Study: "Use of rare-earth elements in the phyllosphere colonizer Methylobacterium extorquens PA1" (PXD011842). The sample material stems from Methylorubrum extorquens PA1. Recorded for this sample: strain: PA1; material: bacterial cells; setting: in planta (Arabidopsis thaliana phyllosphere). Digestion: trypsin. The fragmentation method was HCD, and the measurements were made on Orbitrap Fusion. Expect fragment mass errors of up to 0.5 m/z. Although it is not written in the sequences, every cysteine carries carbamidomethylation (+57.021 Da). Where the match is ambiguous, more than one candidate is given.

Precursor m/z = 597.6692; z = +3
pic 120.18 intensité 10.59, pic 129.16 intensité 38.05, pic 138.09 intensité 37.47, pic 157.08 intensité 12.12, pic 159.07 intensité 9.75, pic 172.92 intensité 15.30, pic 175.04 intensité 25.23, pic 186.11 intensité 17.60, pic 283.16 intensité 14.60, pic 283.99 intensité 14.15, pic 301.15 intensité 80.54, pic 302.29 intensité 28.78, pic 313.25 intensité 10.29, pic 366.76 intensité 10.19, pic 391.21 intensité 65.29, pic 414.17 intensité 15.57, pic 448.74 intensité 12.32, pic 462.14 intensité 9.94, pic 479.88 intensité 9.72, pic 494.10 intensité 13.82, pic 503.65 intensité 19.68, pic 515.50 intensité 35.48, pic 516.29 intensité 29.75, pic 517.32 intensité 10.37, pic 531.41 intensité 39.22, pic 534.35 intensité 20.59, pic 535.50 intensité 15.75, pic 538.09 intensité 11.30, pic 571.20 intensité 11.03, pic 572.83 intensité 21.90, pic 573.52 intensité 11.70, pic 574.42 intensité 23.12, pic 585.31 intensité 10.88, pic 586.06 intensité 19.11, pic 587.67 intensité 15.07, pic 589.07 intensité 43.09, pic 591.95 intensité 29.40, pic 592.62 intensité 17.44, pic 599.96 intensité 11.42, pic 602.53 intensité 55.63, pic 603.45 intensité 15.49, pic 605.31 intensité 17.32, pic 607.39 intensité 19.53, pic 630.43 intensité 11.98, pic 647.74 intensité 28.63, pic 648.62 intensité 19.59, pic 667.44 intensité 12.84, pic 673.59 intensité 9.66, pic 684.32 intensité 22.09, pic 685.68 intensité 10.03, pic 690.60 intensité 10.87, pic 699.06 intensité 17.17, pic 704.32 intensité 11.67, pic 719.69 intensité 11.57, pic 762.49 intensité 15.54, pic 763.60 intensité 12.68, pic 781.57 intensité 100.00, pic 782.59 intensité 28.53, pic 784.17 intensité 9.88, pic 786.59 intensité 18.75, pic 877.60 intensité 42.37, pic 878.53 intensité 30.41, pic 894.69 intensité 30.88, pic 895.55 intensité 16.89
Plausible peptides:
1) RFLNAPSKDDIVFLR (prob. 99%)
Chemical formula: C82H131N23O22
Precursor error: +1.0 ppm
Bond coverage: 8 of 14
Peaks accounted for: 602.53: b5, 877.60: y7, 531.41: b4, 129.16: a1, 515.50: b9^2, 878.53: y7+i, 591.95: precursor-H2O^3, 175.04: y1, 572.83: b10^2, 534.35: y4, 503.65: y8^2, 786.59: b7, 762.49: y6, 603.45: b5+i, 120.18: Imm-F